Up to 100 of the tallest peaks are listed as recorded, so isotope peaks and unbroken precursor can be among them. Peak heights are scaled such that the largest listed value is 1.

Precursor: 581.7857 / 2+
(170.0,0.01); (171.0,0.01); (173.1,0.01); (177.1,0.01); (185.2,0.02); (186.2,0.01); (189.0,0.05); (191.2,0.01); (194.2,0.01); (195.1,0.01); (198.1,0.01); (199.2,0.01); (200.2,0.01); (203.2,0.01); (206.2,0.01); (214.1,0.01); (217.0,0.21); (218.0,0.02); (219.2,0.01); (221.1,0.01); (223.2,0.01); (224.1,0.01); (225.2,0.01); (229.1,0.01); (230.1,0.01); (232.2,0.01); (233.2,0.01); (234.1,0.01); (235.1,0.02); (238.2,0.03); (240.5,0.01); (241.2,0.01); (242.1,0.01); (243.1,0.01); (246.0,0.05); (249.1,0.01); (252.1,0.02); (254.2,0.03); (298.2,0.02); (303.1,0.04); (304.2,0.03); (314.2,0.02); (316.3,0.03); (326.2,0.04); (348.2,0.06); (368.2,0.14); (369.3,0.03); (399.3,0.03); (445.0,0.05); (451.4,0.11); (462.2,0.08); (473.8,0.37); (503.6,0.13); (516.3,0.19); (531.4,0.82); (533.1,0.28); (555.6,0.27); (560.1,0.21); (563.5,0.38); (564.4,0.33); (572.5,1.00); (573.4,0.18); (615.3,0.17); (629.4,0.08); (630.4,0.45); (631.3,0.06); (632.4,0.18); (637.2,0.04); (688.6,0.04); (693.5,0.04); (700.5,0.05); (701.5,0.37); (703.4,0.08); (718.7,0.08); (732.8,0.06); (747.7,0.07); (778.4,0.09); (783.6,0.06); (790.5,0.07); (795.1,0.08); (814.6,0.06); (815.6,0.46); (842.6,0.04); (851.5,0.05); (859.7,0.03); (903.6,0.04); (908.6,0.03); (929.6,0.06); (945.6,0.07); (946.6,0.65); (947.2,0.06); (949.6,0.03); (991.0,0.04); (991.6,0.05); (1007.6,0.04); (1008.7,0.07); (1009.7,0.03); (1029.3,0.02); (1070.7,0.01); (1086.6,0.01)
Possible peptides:
  SEMNAVYNVK(+8.01) - confident
PTMs: a heavy SILAC label on K10; Error: -1.0 ppm; Cleavages seen: 7 of 9; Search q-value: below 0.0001; Source protein: Transcriptional regulator, GntR family protein (NWMN_1186, A0A0H3K8E7); Protein positions: 2-11; Order not fixed by the main ion series: S1-E2, V9-K10
Matched peaks: 254.2 y2, 368.2 y3, 531.4 y4, 630.4 y5, 701.5 y6, 815.6 y7, 946.6 y8, 473.8 y8++, 217.0 b2, 348.2 b3, 462.2 b4, 533.1 b5, 632.4 b6, 516.3 b5-NH3, 615.3 b6-NH3, 778.4 b7-NH3, 572.5 p-H2O++, 369.3 y3 isotope, 631.3 y5 isotope

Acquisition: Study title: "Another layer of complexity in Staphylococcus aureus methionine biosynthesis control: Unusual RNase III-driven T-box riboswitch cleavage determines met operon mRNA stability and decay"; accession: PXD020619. Sampled organism(s): Staphylococcus aureus subsp. aureus str. Newman. Sample details: strain: Newman; material: cells; medium: chemically defined medium without methionine; treatment: methionine addition after methionine deprivation; dose: 10 mM methionine. Proteolytic enzyme: trypsin. Fragment m/z values are accurate only to about 0.5.